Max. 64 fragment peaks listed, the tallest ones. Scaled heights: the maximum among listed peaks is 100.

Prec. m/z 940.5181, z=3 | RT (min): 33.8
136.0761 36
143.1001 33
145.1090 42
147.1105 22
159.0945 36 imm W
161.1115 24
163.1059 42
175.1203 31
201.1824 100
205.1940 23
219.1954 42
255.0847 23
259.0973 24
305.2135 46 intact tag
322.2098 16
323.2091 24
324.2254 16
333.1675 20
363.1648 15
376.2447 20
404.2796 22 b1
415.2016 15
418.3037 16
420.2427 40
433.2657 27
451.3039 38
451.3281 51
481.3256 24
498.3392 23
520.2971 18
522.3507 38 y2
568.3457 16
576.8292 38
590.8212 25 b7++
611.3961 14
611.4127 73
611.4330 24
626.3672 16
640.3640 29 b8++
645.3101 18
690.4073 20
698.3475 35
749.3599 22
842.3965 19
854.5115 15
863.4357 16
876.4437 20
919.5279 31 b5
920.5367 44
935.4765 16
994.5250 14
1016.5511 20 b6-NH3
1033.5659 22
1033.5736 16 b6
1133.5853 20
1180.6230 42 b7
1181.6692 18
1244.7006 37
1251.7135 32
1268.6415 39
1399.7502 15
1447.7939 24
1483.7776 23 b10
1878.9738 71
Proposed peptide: (itraq8)-VFRPDNFVFGQSGAGNNWAK(itraq8)
ID confidence: high, 90%
Intensity explained: 18%; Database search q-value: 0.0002; Neutral mass: 2818.532 Da

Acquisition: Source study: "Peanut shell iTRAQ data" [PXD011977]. The sample originates from Arachis hypogaea. Experimental condition: run type: fraction series; material: shell; extract: high-pH reversed-phase peptide fraction; itraq channels: mixed treatment conditions. Cleaved with trypsin. Instrument of acquisition: TripleTOF 5600.